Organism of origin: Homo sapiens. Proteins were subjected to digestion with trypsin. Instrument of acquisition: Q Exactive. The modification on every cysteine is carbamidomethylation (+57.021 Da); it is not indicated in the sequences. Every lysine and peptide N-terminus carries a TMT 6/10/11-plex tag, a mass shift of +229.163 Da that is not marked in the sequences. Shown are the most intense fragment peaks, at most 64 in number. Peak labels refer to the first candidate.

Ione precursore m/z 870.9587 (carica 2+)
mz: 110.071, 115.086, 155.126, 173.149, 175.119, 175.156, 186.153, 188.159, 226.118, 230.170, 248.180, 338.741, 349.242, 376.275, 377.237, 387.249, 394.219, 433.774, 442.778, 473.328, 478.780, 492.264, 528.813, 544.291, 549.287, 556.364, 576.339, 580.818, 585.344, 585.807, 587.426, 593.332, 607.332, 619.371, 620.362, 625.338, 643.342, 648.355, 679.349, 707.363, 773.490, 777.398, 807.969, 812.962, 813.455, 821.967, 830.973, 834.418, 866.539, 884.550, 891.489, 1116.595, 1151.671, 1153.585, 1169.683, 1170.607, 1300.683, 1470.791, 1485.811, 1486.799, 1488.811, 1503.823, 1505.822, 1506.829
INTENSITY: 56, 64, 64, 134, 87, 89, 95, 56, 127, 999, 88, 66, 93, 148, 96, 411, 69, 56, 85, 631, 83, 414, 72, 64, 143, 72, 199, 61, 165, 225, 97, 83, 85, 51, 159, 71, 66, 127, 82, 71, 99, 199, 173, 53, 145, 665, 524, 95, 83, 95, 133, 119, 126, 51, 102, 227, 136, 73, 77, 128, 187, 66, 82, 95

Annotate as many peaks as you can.
230.170 whole tag, 821.967 parent-H3PO4²⁺, 473.328 y2, 492.264 b2, 1170.607 b9-H3PO4, 585.807 b9-H3PO4²⁺, 777.398 b5, 576.339 y9-H3PO4²⁺, 620.362 a4, 376.275 y1, 549.287 b3, 648.355 b4, 1151.671 y9-H3PO4, 377.237 b1, 834.418 b6, 349.242 a1, 866.539 y6-H3PO4, 556.364 y3-H3PO4, 544.291 b8²⁺, 433.774 y6-H3PO4²⁺

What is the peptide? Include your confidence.
FDGVEGPRT(ph)PK
Certainty: 99%
Alternative assignments: none in contention